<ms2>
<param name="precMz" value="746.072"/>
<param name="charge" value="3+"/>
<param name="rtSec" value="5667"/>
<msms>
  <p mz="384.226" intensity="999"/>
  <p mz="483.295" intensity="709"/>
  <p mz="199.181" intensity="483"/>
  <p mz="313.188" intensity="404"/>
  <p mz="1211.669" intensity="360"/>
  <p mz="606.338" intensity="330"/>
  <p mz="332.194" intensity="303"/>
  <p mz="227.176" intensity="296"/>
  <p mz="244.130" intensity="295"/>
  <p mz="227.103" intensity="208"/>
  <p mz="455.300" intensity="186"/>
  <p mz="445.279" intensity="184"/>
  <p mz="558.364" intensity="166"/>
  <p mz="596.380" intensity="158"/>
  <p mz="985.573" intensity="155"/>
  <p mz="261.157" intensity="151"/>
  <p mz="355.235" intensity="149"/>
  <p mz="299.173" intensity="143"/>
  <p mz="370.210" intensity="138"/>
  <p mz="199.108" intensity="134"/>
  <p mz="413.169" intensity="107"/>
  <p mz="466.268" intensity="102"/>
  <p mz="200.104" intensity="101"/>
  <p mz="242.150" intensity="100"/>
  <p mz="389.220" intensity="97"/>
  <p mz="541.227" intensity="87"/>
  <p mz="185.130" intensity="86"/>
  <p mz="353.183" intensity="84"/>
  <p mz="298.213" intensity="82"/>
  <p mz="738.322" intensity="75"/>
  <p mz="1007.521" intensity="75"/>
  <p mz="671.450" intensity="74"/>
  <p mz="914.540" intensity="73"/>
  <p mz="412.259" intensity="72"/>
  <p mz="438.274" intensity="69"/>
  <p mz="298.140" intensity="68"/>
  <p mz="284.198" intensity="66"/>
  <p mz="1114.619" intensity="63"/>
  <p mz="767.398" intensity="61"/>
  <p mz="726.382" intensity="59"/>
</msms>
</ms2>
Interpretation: IIAEGANGPTTPEADQILIANK
Match confidence: confident, 99%
Runners-up: none in contention
Modified residues: none
Chemical formula: C97H162N26O34
Monoisotopic mass: 2235.1747 Da
Backbone bonds with an ion: 12 of 21
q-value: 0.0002
Order not shown by the fragments: E4-G8, P9-T11, D15-Q16, N21-K22
Ions assigned:
a2: 199.181
y11: 1211.669
y11++: 606.338
y3: 332.194
b2: 227.176
y2-NH3: 244.130
internal-PE: 227.103
y4: 445.279
y5: 558.364
y9: 985.573
y2: 261.157
internal-QIL: 355.235
internal-IAN: 299.173
internal-PT: 199.108
internal-PEAD: 413.169
b5-H2O: 466.268
internal-QI: 242.150
internal-PEADQ: 541.227
internal-IA: 185.130
b3: 298.213
b11-H2O: 1007.521
y6: 671.450
y8: 914.540
internal-LIAN: 412.259
internal-PEA: 298.140
y10: 1114.619
b8: 726.382

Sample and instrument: Sample origin: Nematostella vectensis. Experimental condition: material: whole polyps (3 females pooled); strain: North Carolina population; treatment: control (20 °C, normal conditions). The proteins underwent trypsin digestion. Instrument = Q Exactive; fragmentation = HCD.